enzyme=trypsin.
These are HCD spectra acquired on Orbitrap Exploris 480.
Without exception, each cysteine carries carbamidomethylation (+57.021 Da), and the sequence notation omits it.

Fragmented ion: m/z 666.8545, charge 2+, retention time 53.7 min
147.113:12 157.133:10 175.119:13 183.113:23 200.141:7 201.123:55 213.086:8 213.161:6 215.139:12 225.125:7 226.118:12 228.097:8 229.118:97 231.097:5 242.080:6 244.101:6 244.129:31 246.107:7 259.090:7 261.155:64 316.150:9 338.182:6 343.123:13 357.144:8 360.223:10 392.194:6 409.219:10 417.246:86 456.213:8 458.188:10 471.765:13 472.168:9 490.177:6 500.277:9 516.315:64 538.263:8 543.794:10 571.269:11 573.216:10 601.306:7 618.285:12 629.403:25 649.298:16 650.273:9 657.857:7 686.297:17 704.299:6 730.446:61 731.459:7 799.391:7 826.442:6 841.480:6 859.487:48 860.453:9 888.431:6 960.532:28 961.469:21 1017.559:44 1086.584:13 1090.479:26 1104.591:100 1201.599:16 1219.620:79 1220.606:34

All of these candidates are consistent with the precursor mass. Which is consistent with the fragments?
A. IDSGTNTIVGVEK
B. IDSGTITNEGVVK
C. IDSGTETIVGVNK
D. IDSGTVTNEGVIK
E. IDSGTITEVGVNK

(C)

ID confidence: very strong
Fragment assignments: y1+ 147.113 | a2+ 201.123 | internal-TE-H2O 213.086 | internal-IV 213.161 | internal-TI 215.139 | internal-SGT-H2O 228.097 | b2+ 229.118 | internal-TE 231.097 | y2-NH3+ 244.129 | internal-SGT 246.107 | y2+ 261.155 | b3+ 316.150 | y3+ 360.223 | y4+ 417.246 | b5-H2O+ 456.213 | y9-H2O++ 471.765 | y10-H2O++ 500.277 | y5+ 516.315 | y11-H2O++ 543.794 | y12-H2O++ 601.306 | y6+ 629.403 | precursor-H2O++ 657.857 | b7-H2O+ 686.297 | y7+ 730.446 | b8-H2O+ 799.391 | y8-H2O+ 841.480 | y8+ 859.487 | y9+ 960.532 | y10+ 1017.559 | y11-H2O+ 1086.584 | y11+ 1104.591 | y12-H2O+ 1201.599 | y12+ 1219.620